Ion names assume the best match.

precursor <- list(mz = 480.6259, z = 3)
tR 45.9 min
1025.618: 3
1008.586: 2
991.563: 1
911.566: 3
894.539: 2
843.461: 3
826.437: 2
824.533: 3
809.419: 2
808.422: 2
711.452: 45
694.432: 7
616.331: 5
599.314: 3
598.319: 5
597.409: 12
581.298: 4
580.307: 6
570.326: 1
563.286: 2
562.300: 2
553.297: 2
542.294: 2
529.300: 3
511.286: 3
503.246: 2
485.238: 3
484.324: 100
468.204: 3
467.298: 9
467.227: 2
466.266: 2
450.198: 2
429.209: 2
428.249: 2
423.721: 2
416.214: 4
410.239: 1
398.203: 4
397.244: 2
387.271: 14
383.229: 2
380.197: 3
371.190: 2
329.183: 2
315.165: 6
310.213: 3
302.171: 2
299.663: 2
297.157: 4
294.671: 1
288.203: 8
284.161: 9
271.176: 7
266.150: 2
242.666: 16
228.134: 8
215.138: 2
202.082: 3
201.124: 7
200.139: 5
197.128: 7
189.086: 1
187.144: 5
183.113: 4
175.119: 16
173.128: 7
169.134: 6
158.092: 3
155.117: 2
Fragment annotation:
y1-17	158.092
int(PV-28)	169.134
a2	173.128
y1	175.119
b2-18	183.113
int(TL-28)	187.144
int(ST)	189.086
int(PV)	197.128
int(LN-28)	200.139
b2	201.124
int(NS)	202.082
int(TL)	215.138
int(LN)	228.134
y4^2+	242.666
y2-17	271.176
b3-18	284.161
y2	288.203
int(LNS-18)	297.157
b3	302.171
int(LPV)	310.213
int(LNS)	315.165
int(TLN)	329.183
y3	387.271
b4-18	397.244
int(STLN)	416.214
int(LNSL)	428.249
int(NSLN)	429.209
y4-17	467.298
y4	484.324
b5-18	511.286
b5	529.300
y5	597.409
b6-18	598.319
b6	616.331
y6-17	694.432
y6	711.452
y7	824.533
b8-17	826.437
b8	843.461
y8-17	894.539
y8	911.566
y9-17	1008.586
y9	1025.618
ID: ISTLNSLNLPVLR (prob. 99%)
Mods: none
Molecular formula: C64H114N18O19
Precursor mass error: +3.5 ppm
Bond coverage: 11 of 12
Order not shown by the fragments: I1-S2

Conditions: The sample was obtained from Arabidopsis thaliana. The sample: strain: Columbia-0; material: germinating seeds; genotype: wild type; extract: total protein, chloroform/methanol precipitation, tryptic digest. The digestion used trypsin. Spectra from Q Exactive HF, fragmentation method HCD.